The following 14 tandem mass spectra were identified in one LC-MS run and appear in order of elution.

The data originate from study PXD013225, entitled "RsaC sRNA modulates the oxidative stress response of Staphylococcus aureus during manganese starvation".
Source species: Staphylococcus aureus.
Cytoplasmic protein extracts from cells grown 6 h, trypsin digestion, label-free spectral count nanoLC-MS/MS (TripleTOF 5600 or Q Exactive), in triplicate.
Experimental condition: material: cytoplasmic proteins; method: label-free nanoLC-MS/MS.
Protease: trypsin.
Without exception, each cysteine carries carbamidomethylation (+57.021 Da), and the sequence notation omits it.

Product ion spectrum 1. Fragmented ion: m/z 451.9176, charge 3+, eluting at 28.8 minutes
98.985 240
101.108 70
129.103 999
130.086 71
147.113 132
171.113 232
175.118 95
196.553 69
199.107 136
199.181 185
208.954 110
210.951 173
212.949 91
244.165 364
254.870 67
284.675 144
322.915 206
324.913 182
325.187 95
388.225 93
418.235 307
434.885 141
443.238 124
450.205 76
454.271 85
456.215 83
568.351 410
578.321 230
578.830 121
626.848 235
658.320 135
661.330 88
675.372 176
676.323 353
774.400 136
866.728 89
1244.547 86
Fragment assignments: y1-H2O 129.103, y5 568.351, y2 244.165, y11^3 418.235, y11^2 626.848, a2 171.113, y10^2 578.321, y5^2 284.675, b2 199.107, y1 147.113, internal-PVQ 325.187, y4-NH3 454.271, y1-NH3 130.086, immonium K 101.108
Likeliest peptide: TPTEQTKPVQPK (fairly confident)

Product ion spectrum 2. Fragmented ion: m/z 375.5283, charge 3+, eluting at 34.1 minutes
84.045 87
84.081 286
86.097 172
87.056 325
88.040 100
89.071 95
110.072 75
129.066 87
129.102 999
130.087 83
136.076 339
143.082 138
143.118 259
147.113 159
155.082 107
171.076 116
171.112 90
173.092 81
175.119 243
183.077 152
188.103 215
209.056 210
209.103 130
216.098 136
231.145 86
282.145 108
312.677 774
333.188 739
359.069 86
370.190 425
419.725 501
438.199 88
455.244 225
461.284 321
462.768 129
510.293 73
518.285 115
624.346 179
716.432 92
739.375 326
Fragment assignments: y5^2 312.677, y3 333.188, y7^2 419.725, y6^2 370.190, immonium Y 136.076, y6 739.375, a1 87.056, y4 461.284, immonium K-NH3 84.081, internal-AV-CO 143.118, y1 175.119, y8^2 455.244, a2 188.103, y5 624.346, b2 216.098, internal-TA-H2O 155.082, immonium D 88.040, internal-AV 171.112, y4^2 231.145, internal-TA 173.092
Likeliest peptide: NTAVDYKGTR (confident)

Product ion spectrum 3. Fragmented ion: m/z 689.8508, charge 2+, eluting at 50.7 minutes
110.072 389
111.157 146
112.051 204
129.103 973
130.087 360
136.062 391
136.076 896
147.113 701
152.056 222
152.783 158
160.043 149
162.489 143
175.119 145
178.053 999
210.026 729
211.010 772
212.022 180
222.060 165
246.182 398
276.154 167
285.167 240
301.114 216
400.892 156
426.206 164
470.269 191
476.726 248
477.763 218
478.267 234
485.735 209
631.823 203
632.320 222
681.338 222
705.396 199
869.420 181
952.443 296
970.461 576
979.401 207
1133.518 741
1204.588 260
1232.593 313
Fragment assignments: y1-H2O 129.103, immonium Y 136.076, b9 1133.518, y1 147.113, b8 970.461, y2 246.182, y1-NH3 130.087, b10 1232.593, b8-H2O 952.443, y10-H2O 1204.588, b8-H2O^2 476.726, b2 285.167, precursor-NH3^2 681.338, b8^2 485.735, b7 869.420, b7-H2O^2 426.206
Likeliest peptide: RQPEQTETYVK (confident)

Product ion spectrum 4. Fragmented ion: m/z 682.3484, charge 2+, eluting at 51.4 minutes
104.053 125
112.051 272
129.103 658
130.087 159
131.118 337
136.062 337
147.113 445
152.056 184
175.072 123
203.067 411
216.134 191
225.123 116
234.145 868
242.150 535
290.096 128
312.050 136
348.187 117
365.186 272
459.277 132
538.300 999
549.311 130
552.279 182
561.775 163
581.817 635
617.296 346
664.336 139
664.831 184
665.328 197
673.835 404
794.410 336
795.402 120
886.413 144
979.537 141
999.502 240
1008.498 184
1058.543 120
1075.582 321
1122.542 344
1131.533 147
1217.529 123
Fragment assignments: y2 234.145, y1-H2O 129.103, b2 242.150, y1 147.113, precursor-NH3^2 673.835, y11-NH3^2 617.296, y10 1122.542, y3 365.186, b9 999.502, y2-H2O 216.134, y9 1008.498, y10^2 561.775, y1-NH3 130.087, b8 886.413, y6 664.336, y5 549.311, immonium M 104.053, b2-NH3 225.123
Likeliest peptide: LQNSKEDALMSK (confident)
Likely interfering peptide: SDSPALNKGFNSK (2+, m/z 682.85): b2 203.067, b3 290.096, y3 348.187, y5 552.279, y7 794.410, y10 1075.582

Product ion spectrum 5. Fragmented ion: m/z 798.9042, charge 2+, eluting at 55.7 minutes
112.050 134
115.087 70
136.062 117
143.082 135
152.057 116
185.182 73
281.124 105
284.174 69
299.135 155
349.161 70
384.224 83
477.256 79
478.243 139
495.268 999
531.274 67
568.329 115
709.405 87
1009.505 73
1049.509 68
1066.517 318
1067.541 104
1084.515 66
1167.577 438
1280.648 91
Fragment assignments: y4 495.268, y11 1167.577, y10 1066.517, b4-H2O 299.135, y4-NH3 478.243, b2 143.082, y12 1280.648, y6 709.405, y4-H2O 477.256, y9 1009.505, internal-PNH 349.161, a2 115.087, y2 284.174, y10-NH3 1049.509, b6 531.274, b12-H2O 1084.515
Likeliest peptide: AASSLTGDNATIPNHK (confident)

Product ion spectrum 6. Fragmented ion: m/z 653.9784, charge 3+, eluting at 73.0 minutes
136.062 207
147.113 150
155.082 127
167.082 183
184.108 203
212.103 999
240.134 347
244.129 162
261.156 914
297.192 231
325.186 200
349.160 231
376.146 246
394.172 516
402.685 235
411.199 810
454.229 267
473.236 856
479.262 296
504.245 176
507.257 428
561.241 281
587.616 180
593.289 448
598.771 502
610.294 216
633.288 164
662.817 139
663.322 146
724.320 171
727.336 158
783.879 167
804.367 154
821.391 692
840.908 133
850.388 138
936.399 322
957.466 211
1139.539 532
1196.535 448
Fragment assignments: internal-PN 212.103, y2 261.156, y4 473.236, y7^2 411.199, y7 821.391, b10 1139.539, b4 394.172, y10^2 598.771, y10 1196.535, y15^3 593.289, b5 507.257, a5 479.262, internal-PNHPD 561.241, internal-PNIE 454.229, y7-NH3^2 402.685, internal-PNH 349.160, y5 610.294, internal-PN-CO 184.108, internal-PNI 325.186, b9-NH3^2 504.245, y13^2 783.879, y2-NH3 244.129, y12^2 727.336, y7-NH3 804.367, y1 147.113, y11^2 iso1 663.322, y11^2 662.817, b15^2 850.388, y14^2 840.908, a2 155.082
Likeliest peptide: (pyro)-QAPNIEKPYDPNHPDNK (confident)

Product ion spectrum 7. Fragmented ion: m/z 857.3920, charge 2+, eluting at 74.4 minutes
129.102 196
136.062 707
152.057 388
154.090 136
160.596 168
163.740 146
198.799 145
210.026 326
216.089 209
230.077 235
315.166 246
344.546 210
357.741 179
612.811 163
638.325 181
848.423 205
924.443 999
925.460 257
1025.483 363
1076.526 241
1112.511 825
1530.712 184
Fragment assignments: y9 924.443, y11 1112.511, y10 1025.483, b3 230.077, y1-H2O 129.102
Likeliest peptide: GDGLCVSTPSGSTAYNK (fairly confident)

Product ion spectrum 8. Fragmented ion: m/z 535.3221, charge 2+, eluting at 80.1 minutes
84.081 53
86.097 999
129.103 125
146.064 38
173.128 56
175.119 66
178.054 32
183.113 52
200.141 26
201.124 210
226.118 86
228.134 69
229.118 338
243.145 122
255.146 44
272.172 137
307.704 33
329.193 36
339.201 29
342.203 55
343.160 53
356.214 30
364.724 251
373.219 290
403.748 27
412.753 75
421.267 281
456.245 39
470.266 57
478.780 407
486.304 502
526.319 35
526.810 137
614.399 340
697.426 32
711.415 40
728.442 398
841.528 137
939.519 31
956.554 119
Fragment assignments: immonium L/I 86.097, y4 486.304, y8^2 478.780, y6 728.442, y5 614.399, b2 229.118, y3 373.219, y7^2 421.267, y6^2 364.724, a2 201.124, y2 272.172, precursor-NH3^2 526.810, y7 841.528, internal-NK 243.145, y8 956.554, y7-NH3^2 412.753, internal-IN 228.134, y1 175.119, y8-NH3^2 470.266, b3 342.203, immonium K-NH3 84.081, internal-DIN 343.160, y2-NH3 255.146, y6-NH3 711.415, b4 456.245, precursor-H2O^2 526.319, y5^2 307.704, b6 697.426, y8-NH3 939.519, y6-NH3^2 356.214, internal-IN-CO 200.141
Likeliest peptide: IDINKITPR (confident)

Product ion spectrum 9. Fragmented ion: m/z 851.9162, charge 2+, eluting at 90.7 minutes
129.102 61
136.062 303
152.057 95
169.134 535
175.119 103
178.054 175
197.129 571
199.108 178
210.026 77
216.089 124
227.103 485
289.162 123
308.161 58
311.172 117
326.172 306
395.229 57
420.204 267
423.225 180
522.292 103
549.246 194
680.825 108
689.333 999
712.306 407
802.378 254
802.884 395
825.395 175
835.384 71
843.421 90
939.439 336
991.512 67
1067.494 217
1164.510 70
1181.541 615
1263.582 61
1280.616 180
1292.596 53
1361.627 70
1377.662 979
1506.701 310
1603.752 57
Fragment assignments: y11^2 689.333, y11 1377.662, y9 1181.541, b2 197.129, a2 169.134, internal-PE 227.103, y5 712.306, y13^2 iso1 802.884, y7 939.439, y12 1506.701, b3 326.172, y3 420.204, y13^2 802.378, y8 1067.494, y4 549.246, y10 1280.616, b4 423.225, internal-PE-CO 199.108, y6 825.395, y2 289.162, internal-PVN 311.172, y11-NH3^2 680.825, b5 522.292, y1 175.119, y9-NH3 1164.510, b9 991.512, y10-NH3 1263.582, b3-H2O 308.161, a4 395.229, y13 1603.752
Likeliest peptide: VPEPVNQNIYEMNR (confident)

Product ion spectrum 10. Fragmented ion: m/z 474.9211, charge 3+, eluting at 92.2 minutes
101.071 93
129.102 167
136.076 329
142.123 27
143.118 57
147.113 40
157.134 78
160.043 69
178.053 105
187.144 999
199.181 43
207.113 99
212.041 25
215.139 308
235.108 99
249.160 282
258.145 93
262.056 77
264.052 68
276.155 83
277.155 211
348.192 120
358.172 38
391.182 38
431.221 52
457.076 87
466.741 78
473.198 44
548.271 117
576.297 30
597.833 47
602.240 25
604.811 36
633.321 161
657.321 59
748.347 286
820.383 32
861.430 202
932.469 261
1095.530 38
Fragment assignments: immonium Y 136.076, y1-H2O 129.102, y5 633.321, y2-H2O 258.145, y2 276.155, y1 147.113, y3 391.182
Likeliest peptide: YGKITINLEDEK (fairly confident)

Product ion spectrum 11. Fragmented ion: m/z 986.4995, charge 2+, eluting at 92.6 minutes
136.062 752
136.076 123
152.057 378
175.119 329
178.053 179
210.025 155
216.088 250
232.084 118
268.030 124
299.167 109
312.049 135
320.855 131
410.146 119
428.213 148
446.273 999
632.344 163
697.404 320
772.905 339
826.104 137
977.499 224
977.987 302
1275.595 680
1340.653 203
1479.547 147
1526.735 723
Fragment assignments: y4 446.273, b15 1526.735, y13 1275.595, y15^2 772.905, y1 175.119, b6 697.404, precursor-NH3^2 977.987, precursor-H2O^2 977.499, b13 1340.653, y6 632.344, b4 428.213, b3 299.167
Likeliest peptide: AINEIRPGMTGAEADAISR (fairly confident)

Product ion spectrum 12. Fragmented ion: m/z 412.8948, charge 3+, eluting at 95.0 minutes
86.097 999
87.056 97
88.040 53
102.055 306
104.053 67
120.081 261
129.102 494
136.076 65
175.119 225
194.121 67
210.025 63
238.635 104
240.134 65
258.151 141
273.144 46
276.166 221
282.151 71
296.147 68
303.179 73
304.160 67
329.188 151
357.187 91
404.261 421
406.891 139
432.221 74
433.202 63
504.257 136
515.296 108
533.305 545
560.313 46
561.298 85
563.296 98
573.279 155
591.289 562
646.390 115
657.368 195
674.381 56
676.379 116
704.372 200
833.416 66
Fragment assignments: immonium L/I 86.097, b5 591.289, y4 533.305, y3 404.261, immonium E 102.055, immonium F 120.081, y1 175.119, y2 276.166, b6 704.372, b5-H2O 573.279, y4-H2O^2 258.151, precursor-H2O^3 406.891, b4 504.257, a6 676.379, y5 646.390, y4-H2O 515.296, a5 563.296, b3 357.187, b5^2 296.147, y3-NH3^2 194.121, b7 833.416
Likeliest peptide: AREFSLEKTR (confident)

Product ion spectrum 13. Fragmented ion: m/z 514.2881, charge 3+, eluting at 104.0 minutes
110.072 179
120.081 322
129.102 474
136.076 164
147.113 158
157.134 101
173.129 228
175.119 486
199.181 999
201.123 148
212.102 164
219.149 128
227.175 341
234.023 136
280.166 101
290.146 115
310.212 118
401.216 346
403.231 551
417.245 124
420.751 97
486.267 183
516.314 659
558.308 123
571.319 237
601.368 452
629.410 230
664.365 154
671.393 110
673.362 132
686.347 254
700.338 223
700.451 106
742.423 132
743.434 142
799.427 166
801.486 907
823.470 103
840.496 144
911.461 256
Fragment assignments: y1-H2O 129.102, y8 686.347, y7 571.319, y9 799.427, y1 147.113, b7 742.423, y5 417.245, b5 558.308, b6 671.393
Likeliest peptide: MKAINIALDGPAAAGK (fairly confident)
Likely interfering peptide: SKGNVVDPNILIDR (3+, m/z 513.96): y1 175.119, y2 290.146, y3 403.231, b5 486.267, y4 516.314, y7 840.496, b9 911.461

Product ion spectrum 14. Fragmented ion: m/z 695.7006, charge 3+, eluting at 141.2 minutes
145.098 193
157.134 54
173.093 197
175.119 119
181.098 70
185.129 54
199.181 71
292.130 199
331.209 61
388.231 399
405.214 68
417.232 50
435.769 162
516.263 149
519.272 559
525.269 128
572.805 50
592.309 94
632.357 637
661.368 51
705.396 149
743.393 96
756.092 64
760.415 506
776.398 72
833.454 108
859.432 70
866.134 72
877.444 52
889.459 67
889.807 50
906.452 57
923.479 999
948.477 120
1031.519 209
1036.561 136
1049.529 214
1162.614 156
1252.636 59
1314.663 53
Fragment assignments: y8 923.479, y6 632.357, y5 519.272, y7 760.415, y4 388.231, b10 1049.529, b10-H2O 1031.519, internal-YQ 292.130, b2 173.093, a2 145.098, b11 1162.614, b10-H2O^2 516.263, b7 705.396, y9 1036.561, b10^2 525.269, b9 948.477, y1 175.119, b8 833.454, y7-NH3 743.393, b6 592.309, internal-IYQ 405.214, y3 331.209, y11 1252.636, b17^2 906.452, internal-AL 185.129, internal-AL-CO 157.134, b11-H2O^2 572.805, b8^2 417.232
Likeliest peptide: TAYKGALQDTIYQLMGGVR (confident)